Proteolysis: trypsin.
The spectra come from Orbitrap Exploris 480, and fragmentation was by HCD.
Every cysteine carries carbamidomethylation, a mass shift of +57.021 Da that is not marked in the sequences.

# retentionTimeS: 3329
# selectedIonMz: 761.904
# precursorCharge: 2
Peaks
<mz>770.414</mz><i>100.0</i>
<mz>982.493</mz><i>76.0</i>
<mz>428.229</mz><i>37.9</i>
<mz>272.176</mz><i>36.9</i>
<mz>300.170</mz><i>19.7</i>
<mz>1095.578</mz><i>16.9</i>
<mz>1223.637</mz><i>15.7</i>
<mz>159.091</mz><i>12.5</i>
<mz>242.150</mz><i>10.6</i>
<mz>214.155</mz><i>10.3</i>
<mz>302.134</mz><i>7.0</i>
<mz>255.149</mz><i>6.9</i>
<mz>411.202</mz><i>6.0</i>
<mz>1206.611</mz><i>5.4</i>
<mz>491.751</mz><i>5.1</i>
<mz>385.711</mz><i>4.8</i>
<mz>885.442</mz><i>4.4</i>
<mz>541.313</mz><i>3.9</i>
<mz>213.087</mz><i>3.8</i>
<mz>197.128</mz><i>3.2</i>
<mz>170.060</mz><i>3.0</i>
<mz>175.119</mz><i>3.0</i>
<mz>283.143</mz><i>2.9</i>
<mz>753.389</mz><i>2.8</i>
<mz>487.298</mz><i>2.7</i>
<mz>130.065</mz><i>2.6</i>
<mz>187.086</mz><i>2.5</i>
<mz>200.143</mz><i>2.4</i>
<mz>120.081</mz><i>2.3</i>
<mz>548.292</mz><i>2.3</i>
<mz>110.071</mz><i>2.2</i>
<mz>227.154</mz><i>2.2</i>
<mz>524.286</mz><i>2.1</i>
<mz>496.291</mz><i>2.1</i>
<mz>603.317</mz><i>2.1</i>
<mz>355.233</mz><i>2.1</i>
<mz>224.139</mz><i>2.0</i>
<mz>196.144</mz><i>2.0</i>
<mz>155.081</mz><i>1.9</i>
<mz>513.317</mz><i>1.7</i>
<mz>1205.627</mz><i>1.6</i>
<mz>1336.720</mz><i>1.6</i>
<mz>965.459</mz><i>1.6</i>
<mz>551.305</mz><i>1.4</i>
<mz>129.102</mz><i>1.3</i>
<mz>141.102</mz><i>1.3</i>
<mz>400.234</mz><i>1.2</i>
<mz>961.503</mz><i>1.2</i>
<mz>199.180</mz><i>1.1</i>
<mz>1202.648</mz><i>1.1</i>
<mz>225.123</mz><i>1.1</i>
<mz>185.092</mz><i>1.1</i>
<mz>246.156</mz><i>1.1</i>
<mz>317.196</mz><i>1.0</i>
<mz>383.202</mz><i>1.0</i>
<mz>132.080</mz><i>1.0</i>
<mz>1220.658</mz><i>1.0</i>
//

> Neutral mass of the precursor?
The m/z less the proton mass (1.00728), all multiplied by 2, is 1521.793 Da.

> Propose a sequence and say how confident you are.
WIQLPDPGEQLAR 99%

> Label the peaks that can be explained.
int. PG at 155.081, W immonium at 159.091, y1 at 175.119, int. PD-CO at 185.092, int. PD at 213.087, int. IQ-CO at 214.155, int. IQ at 242.150, y2 at 246.156, a2 at 272.176, b2 at 300.170, int. IQL at 355.233, y7++ at 385.711, a3 at 400.234, b3-NH3 at 411.202, b3 at 428.229, y4 at 487.298, y9++ at 491.751, a4 at 513.317, b4-NH3 at 524.286, b4 at 541.313, y10++ at 548.292, y11-H2O++ at 603.317, b6 at 753.389, y7 at 770.414, y8 at 885.442, y9-NH3 at 965.459, y9 at 982.493, y10 at 1095.578, y11-H2O at 1205.627, y11-NH3 at 1206.611, y11 at 1223.637, y12 at 1336.720

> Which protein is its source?
(rape) hypothetical protein (BnaA05g14040D, A0A078F159, Brassica napus), residues 176 to 188; the same sequence is also encoded elsewhere (other genes: 2).